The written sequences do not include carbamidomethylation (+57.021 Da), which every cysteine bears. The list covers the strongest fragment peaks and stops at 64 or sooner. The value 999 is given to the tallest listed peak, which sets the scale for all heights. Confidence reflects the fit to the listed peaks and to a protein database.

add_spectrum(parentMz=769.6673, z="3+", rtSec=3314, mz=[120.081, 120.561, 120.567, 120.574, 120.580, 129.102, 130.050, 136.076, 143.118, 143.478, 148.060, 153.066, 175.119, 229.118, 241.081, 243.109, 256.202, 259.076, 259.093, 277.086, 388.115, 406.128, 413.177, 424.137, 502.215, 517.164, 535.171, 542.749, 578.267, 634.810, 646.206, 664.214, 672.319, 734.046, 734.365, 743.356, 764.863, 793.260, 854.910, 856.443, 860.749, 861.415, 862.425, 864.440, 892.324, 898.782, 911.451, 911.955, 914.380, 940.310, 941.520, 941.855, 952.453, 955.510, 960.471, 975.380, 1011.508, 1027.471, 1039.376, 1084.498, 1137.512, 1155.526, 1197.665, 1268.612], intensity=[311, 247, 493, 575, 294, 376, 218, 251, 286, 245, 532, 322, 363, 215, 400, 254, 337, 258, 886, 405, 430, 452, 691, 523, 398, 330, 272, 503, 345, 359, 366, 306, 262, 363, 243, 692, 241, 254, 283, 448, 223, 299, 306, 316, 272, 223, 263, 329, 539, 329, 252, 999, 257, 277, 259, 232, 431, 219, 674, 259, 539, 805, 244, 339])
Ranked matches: no peptide assigned

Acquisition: Sample origin: Caenorhabditis elegans. Conditions of this sample: treatment: BS3 cross-linking; dose: 0.5 mM BS3; extract: in-gel trypsin digest of cross-linked bands. The proteins underwent trypsin digestion. For these measurements the instrument was Orbitrap Ascend.